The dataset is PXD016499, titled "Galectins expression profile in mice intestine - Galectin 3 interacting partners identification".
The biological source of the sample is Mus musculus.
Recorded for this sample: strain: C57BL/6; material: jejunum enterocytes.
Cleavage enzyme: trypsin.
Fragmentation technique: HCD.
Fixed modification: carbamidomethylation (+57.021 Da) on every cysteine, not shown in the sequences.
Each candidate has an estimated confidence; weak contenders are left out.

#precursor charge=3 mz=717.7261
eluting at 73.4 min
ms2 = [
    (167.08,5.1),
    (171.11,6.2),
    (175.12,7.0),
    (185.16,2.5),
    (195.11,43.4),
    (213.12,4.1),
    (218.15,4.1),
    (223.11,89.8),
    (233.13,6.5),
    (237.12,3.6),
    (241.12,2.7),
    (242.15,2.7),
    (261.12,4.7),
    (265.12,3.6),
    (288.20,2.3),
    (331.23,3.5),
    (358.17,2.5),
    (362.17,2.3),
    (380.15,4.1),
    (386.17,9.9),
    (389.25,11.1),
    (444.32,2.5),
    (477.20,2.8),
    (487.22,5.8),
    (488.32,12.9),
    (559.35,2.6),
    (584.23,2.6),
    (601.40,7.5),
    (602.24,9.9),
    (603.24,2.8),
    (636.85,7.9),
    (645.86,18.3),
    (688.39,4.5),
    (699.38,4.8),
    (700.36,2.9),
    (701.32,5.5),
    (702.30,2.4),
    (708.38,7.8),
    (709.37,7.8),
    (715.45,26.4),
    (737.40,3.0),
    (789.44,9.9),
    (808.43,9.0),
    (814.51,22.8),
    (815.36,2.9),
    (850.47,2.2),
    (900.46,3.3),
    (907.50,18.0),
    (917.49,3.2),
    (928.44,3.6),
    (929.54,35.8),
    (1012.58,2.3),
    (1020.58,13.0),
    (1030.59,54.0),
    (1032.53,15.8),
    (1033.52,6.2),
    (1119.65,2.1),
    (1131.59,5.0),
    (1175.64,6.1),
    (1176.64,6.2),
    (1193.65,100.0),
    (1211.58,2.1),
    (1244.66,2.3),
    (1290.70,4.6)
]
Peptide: VAAATGHTVVLVDQTEDILAK [almost certain, 99%]
Mods: none | Error: -0.8 ppm | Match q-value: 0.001 | Organism: Mus musculus | Measured neutral mass: 2150.156 Da | Termini: one end was not made by the enzyme | Order taken from the database: V1-A2, A4-T8, E16-D17, A20-K21
Assigned peaks:
* 218.15 = y2
* 331.23 = y3
* 444.32 = y4
* 688.39 = y6
* 789.44 = y7
* 917.49 = y8
* 1131.59 = y10
* 1244.66 = y11
* 171.11 = b2
* 242.15 = b3
* 709.37 = b8
* 808.43 = b9
* 907.50 = b10
* 1020.58 = b11
* 1119.65 = b12
* 900.46 = y8-NH3